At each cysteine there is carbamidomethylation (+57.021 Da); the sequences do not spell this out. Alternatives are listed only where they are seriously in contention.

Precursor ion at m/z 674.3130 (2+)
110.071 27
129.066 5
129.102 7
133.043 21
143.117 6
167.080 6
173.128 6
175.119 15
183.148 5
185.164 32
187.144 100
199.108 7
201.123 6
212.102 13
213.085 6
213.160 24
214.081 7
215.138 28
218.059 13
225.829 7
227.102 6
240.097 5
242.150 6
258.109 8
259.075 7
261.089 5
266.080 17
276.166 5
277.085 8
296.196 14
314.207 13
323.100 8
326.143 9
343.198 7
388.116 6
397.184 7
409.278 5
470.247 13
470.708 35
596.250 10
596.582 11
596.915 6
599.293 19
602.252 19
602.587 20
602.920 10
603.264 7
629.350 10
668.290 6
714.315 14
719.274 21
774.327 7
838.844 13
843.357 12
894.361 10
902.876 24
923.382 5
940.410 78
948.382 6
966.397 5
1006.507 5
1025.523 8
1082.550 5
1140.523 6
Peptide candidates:
- IVTISDPNNAGCS (0.80)
Neutral mass: 1346.611 Da
Annotation: 266.080 is y2, 323.100 is y3, 719.274 is y7, 213.160 is b2, 314.207 is b3, 629.350 is b6, 1025.523 is b10, 1082.550 is b11, 296.196 is b3-H2O, 409.278 is b4-H2O, 185.164 is a2, 133.043 is imm(C(cam))

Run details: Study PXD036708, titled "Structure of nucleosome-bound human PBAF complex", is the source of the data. The sample originates from Homo sapiens. The sample: strain: Expi293F; material: purified recombinant PBAF complex bound to acetylated nucleosome; treatment: DSS cross-linking with ADP-BeF3. Proteolytic enzyme: trypsin. Mass spectrometer: Q Exactive. Fragmentation method: HCD.